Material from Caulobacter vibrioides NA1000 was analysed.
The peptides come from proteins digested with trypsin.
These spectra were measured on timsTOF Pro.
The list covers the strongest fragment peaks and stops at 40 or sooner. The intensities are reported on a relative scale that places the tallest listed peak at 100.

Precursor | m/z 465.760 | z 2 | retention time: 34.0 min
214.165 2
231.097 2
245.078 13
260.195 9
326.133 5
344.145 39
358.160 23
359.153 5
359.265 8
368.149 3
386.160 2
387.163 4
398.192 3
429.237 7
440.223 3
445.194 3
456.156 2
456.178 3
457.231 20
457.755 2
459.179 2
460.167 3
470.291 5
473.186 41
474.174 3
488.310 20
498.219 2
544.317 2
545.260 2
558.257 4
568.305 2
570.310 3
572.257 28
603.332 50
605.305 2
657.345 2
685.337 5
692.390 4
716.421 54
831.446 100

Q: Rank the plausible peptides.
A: VDIDEVIK (near certain)

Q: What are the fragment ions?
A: 260.195 -> y2 | 359.265 -> y3 | 488.310 -> y4 | 603.332 -> y5 | 716.421 -> y6 | 831.446 -> y7 | 572.257 -> b5 | 470.291 -> y4-H2O | 245.078 -> internal-DE | 344.145 -> internal-DID | 358.160 -> internal-IDE | 457.231 -> internal-IDEV | 473.186 -> internal-DIDE

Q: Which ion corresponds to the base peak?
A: The signal at m/z 831.446 corresponds to y7, namely the last 7 residues (DIDEVIK), charge 1+.